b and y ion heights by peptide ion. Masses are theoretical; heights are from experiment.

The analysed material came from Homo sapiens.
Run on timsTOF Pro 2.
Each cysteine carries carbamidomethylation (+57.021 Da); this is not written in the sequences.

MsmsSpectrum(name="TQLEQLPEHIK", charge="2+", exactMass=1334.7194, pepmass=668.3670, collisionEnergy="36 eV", peakList=[(230.114, 37, "b2"), (260.197, 27, "y2"), (343.198, 26, "b3"), (397.256, 28, "y3"), (472.240, 52, "b4"), (526.298, 21, "y4"), (600.299, 14, "b5"), (623.351, 100, "y5"), (713.383, 50, "b6"), (736.435, 45, "y6"), (864.494, 69, "y7"), (993.536, 29, "y8"), (1106.620, 55, "y9"), (1189.621, 11, "b10")])

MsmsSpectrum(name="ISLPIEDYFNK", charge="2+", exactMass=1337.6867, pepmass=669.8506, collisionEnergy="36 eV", peakList=[(261.156, 94, "y2"), (408.224, 56, "y3"), (411.260, 56, "b4"), (571.287, 86, "y4"), (653.387, 80, "b6"), (686.314, 31, "y5"), (815.357, 80, "y6"), (928.441, 44, "y7"), (1025.494, 100, "y8"), (1138.578, 92, "y9"), (1225.610, 51, "y10")])

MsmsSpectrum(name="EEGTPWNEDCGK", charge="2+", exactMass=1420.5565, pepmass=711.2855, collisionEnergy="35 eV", peakList=[(259.092, 56, "b2"), (417.162, 100, "b4"), (608.234, 60, "y5"), (722.277, 77, "y6"), (814.337, 38, "b7"), (908.357, 55, "y7"), (1005.409, 72, "y8"), (1163.479, 46, "y10")])

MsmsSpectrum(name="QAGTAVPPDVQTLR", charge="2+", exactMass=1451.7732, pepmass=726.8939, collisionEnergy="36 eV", peakList=[(616.378, 100, "y5"), (731.405, 13, "y6"), (925.510, 44, "y8"), (1024.579, 14, "y9"), (1064.537, 92, "b11"), (1095.616, 35, "y10"), (1253.685, 70, "y12")])

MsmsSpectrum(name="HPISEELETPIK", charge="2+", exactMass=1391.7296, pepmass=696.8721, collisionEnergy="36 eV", peakList=[(357.250, 17, "y3"), (935.447, 100, "b8"), (958.509, 64, "y8"), (1036.495, 78, "b9"), (1045.541, 83, "y9"), (1158.625, 43, "y10"), (1255.678, 46, "y11")])

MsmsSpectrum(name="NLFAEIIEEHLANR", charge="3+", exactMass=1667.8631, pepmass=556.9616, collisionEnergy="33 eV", peakList=[(305.675, 100, "y5++"), (360.199, 50, "y3"), (370.196, 45, "y6++"), (473.283, 30, "y4"), (491.259, 53, "y8++"), (610.342, 51, "y5"), (612.323, 56, "y10++"), (647.841, 48, "y11++"), (721.375, 60, "y12++"), (739.385, 54, "y6"), (868.427, 50, "y7"), (981.511, 42, "y8"), (1094.595, 16, "y9"), (1223.638, 51, "y10")])

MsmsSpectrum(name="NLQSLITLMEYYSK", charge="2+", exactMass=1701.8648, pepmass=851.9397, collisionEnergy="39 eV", peakList=[(356.193, 81, "b3"), (443.225, 95, "b4"), (556.309, 36, "b5"), (560.271, 16, "y4"), (669.393, 64, "b6"), (689.314, 48, "y5"), (770.441, 72, "b7"), (820.355, 33, "y6"), (883.525, 34, "b8"), (933.439, 8, "y7"), (1034.486, 100, "y8"), (1143.608, 8, "b10"), (1147.570, 43, "y9"), (1260.654, 29, "y10"), (1306.671, 56, "b11"), (1347.687, 29, "y11"), (1475.745, 31, "y12")])

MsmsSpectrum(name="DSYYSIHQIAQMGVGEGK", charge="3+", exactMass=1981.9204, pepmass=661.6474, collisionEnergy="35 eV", peakList=[(203.066, 90, "b2"), (333.177, 38, "y3"), (339.168, 48, "y7++"), (366.130, 15, "b3"), (390.198, 46, "y4"), (403.197, 55, "y8++"), (489.267, 62, "y5"), (529.193, 24, "b4"), (546.288, 54, "y6"), (627.817, 51, "y12++"), (677.329, 65, "y7"), (684.359, 52, "y13++"), (727.875, 54, "y14++"), (805.387, 27, "y8"), (809.406, 100, "y15++"), (866.368, 14, "b7"), (876.424, 24, "y9"), (890.938, 26, "y16++"), (989.508, 47, "y10"), (994.427, 45, "b8"), (1107.510, 12, "b9"), (1117.567, 54, "y11"), (1178.548, 34, "b10"), (1254.626, 5, "y12")])

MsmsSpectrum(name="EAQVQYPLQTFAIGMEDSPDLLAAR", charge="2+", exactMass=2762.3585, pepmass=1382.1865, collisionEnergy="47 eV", peakList=[(428.214, 100, "b4"), (556.273, 91, "b5"), (719.336, 57, "b6"), (755.441, 38, "y7"), (842.473, 63, "y8"), (1158.579, 59, "b10"), (1274.604, 28, "y12"), (1376.684, 38, "b12"), (1458.726, 58, "y14"), (1489.769, 9, "b13")])

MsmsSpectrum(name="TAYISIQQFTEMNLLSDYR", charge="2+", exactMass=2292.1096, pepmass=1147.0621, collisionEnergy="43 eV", peakList=[(449.239, 56, "b4"), (536.271, 56, "b5"), (540.241, 35, "y4"), (653.325, 52, "y5"), (1241.583, 100, "y10")])

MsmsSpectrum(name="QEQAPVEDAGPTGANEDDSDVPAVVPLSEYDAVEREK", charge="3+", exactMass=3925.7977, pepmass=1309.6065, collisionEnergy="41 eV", peakList=[(457.204, 40, "b4"), (653.325, 57, "b6"), (718.357, 100, "y12++"), (767.891, 52, "y13++"), (817.425, 91, "y14++"), (901.470, 38, "y16++"), (951.004, 98, "y17++"), (1435.706, 26, "y12"), (1480.194, 58, "y28++")])

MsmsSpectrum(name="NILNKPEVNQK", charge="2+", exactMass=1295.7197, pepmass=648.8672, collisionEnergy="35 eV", peakList=[(341.218, 44, "b3"), (389.214, 24, "y3"), (488.283, 48, "y4"), (714.378, 100, "y6"), (809.452, 46, "b7"), (842.473, 32, "y7"), (908.520, 7, "b8"), (956.516, 65, "y8"), (1022.563, 53, "b9"), (1069.600, 31, "y9")])

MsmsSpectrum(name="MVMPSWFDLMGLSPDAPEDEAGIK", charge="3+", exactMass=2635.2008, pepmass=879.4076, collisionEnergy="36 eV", peakList=[(317.218, 100, "y3"), (362.157, 63, "b3"), (388.255, 32, "y4"), (429.714, 74, "y8++"), (459.209, 62, "b4"), (571.272, 72, "y11++"), (614.788, 81, "y12++"), (699.841, 53, "y14++"), (732.321, 9, "b6"), (821.903, 66, "y16++"), (858.420, 81, "y8"), (879.389, 76, "b7"), (879.417, 41, "y17++"), (929.457, 49, "y9"), (994.416, 25, "b8"), (1044.484, 38, "y10"), (1107.500, 70, "b9"), (1138.033, 51, "y21++"), (1141.537, 35, "y11"), (1228.569, 50, "y12"), (1238.541, 30, "b10"), (1295.562, 49, "b11"), (1408.646, 11, "b12"), (1495.678, 22, "b13")])